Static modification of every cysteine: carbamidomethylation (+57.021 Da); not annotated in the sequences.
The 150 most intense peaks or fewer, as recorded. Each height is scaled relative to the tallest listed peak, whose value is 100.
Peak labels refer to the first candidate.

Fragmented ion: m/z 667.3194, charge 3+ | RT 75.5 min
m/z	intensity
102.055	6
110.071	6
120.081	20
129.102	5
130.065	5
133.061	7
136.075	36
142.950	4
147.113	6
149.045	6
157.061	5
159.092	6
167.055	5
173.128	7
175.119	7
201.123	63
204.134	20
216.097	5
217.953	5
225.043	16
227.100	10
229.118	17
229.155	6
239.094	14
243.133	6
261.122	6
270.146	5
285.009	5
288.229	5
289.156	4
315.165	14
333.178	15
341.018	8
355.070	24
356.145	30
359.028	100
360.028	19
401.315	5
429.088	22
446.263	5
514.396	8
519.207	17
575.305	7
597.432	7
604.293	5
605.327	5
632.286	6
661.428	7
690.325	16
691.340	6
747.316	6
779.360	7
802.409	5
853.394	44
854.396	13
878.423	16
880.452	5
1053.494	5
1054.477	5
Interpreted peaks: 102.055 E immonium, 129.102 y1-H2O, 136.075 Y immonium, 147.113 y1, 201.123 a2, 204.134 y2, 229.118 b2, 315.165 y3-H2O, 333.178 y3, 356.145 internal-PEE, 446.263 y4, 519.207 internal-PEEY, 575.305 y5, 690.325 y6, 747.316 b6, 853.394 y7, 854.396 y7 M+1, 1053.494 y9
Assignment: DLPEEYLSSIYDEIEGK (prob. 99%)
Modified residues: none | Precursor mass error: +2.7 ppm | Backbone bonds with an ion: 10 of 16 | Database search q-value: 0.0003 | Protein match: Brefeldin A-inhibited guanine nucleotide-exchange protein 2 (Arfgef2, A2A5R2) | Position in protein: 816-832

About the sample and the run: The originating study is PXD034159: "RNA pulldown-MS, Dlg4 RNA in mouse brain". Sample from Mus musculus. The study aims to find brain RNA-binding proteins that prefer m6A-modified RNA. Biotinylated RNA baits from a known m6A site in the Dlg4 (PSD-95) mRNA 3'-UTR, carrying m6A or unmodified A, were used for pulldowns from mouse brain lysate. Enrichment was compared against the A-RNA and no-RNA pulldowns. Enzymatic digestion was performed using trypsin. Mass spectrometer used: Q Exactive HF.